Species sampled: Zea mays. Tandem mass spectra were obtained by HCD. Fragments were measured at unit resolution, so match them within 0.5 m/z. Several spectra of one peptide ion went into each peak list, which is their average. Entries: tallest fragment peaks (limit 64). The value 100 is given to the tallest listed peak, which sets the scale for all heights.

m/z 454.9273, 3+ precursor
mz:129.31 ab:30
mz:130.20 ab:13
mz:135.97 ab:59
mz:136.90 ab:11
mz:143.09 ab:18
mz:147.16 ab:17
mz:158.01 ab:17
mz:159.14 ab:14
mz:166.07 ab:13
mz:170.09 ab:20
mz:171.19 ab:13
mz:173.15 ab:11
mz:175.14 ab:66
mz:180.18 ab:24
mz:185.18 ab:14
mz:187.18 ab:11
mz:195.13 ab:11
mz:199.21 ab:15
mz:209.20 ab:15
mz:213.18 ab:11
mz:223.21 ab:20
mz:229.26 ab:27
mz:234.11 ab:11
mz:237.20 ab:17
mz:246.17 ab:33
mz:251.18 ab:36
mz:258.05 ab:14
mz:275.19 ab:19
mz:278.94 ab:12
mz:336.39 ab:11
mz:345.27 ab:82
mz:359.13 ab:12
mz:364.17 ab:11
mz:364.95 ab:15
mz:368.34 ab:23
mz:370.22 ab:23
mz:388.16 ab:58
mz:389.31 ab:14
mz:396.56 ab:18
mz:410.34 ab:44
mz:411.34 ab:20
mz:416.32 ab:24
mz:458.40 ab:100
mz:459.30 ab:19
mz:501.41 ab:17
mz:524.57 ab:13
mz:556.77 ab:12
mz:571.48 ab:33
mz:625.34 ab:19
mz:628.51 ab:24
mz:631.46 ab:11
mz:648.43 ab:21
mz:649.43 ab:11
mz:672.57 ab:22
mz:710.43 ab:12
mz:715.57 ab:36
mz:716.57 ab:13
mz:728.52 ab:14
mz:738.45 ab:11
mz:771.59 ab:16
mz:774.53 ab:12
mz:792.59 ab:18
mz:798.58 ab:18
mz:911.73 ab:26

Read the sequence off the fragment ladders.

The 3+ precursor ion, m/z 454.9273, has neutral mass 1361.760 Da.

y ladder from the C-terminus, baseline water + proton = 19.018:
y1 175.14: +156.12 = R
y2 246.17: +71.03 = A
y3 345.27: +99.10 = V
y4 458.40: +113.13 = L/I
y5 571.48: +113.08 = L/I
y6 628.51: +57.03 = G
y7 715.57: +87.06 = S
Step from the final y ion to the whole peptide (MH+): 647.20 = an unread stretch

b series (read from the N-terminus; start 1.007, a proton):
b2 251.18: +250.17 = a gap that fits C + F, or C + M(+15.99), or H + L/I, or S + Y (order open)
b4 501.41: +250.23 = a gap that fits C + F, or C + M(+15.99), or H + L/I, or S + Y (order open)
b5 648.43: +147.02 = a mass that would fit F, or M(+15.99)

Combined: [250.17][250.23][147.02]SGLLVAR. These steps give only the mass of each gap. Mass does not tell L from I, so L stands for either.

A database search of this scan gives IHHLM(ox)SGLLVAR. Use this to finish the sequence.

IH weighs 250.143, for the gap of 250.17.
HL weighs 250.143, for the gap of 250.23.
M(ox) weighs 147.035, for the gap of 147.02.
Calculated mass 1361.760 Da; observed 1361.760 Da.

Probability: 99%
Ions assigned:
y3^2 173.15
y1 175.14
a2 223.21
y2 246.17
b2 251.18
y3 345.27
b6^2 368.34
b3-H2O 370.22
y4 458.40
y4 iso1 459.30
b4 501.41
y5 571.48
y11^2 625.34
y6 628.51
b5 648.43
b5 iso1 649.43
y7 715.57
y7 iso1 716.57